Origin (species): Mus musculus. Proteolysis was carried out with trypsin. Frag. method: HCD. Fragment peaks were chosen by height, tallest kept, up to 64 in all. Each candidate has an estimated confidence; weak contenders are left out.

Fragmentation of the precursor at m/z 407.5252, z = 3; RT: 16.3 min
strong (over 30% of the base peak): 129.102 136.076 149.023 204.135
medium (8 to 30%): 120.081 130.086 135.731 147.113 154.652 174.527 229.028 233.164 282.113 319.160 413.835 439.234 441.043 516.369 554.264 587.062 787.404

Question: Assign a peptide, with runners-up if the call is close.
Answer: KFYDANYDGK
ID confidence: 99%

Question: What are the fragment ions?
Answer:
- 147.113: y1
- 204.135: y2
- 319.160: y3
- 439.234: b3
- 554.264: b4
- 129.102: y1-H2O
- 130.086: y1-NH3
- 120.081: immonium F
- 136.076: immonium Y